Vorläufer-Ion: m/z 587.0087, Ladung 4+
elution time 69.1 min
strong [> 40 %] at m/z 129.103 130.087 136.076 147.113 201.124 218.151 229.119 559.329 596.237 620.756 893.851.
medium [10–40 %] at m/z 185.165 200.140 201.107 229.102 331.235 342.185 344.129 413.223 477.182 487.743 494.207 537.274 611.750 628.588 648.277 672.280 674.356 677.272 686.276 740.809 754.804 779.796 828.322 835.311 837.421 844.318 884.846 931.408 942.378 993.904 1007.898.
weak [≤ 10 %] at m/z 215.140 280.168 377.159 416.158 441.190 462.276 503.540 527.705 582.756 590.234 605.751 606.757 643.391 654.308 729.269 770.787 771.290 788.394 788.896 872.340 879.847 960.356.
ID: VETGVEQGDTVSMHYDPMIAK with a calcium ion in place of two protons (+37.947 Da) (unlocalised)
P(correct): 40%
Marked peaks:
129.103: y1-18
130.087: y1-17
136.076: Imm-Y
147.113: y1
200.140: y2-18
201.107: int. PM-28
201.124: a2
218.151: y2
229.102: int. PM
229.119: b2
280.168: y5^2+
331.235: y3
342.185: int. PMI
344.129: int. DPM
413.223: int. PMIA
416.158: int. HYD
462.276: y4
487.743: y8^2+
559.329: y5
582.756: parent-17^4+
674.356: y6
754.804: b14^2+
837.421: y7
884.846: b16-18^2+
893.851: b16^2+
942.378: b17^2+
1007.898: b18^2+

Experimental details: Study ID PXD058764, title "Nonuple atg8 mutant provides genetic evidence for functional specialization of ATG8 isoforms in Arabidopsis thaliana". The sample was prepared from Arabidopsis thaliana. Experimental condition: strain: Col-0; material: seedlings, 7-day-old; extract: streptavidin pull-down of biotinylated proteins, on-bead trypsin digest. The peptides come from proteins digested with trypsin. Spectra from Orbitrap Exploris 480, fragmentation method HCD.